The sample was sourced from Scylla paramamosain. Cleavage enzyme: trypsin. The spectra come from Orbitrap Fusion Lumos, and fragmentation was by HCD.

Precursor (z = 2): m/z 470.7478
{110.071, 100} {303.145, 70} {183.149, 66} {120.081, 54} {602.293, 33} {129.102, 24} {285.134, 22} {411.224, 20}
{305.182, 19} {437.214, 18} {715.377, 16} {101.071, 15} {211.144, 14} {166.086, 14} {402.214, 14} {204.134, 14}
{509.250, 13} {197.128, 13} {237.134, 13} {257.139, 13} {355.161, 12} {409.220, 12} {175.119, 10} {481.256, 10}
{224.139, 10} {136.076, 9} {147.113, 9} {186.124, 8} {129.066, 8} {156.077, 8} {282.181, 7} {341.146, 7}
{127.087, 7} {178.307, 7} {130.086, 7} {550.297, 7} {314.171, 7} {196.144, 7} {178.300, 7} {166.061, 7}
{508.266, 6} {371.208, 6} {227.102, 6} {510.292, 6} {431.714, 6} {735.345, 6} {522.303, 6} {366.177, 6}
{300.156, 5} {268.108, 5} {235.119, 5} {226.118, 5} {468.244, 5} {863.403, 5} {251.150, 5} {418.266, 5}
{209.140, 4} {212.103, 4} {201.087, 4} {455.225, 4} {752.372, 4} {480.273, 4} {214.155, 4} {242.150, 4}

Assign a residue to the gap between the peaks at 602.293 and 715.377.
Observed difference: 113.084. Matching residue: leucine or isoleucine (L/I). Residue mass: 113.084.

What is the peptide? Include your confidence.
GAPIAEVHF
Assignment confidence: secure, 99%
Other contenders: -

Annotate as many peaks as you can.
101.071	a_2
110.071	imm. H
120.081	imm. F
129.066	b_2
166.086	y_1
226.118	b_3
282.181	int. API
285.134	y_2-18
300.156	int. AEV
303.145	y_2
314.171	int. IAE
366.177	int. EVH
402.214	y_3
411.224	int. PIAE
437.214	int. AEVH
510.292	int. PIAEV
602.293	y_5
715.377	y_6

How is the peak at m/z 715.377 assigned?
The signal at m/z 715.377 corresponds to y_6, namely the last 6 residues (IAEVHF), charge 1+.

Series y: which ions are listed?
y1, y2, y3, y5 and y6.

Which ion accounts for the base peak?
Ion: imm. H. m/z: 110.071. Corresponds to the immonium ion of histidine.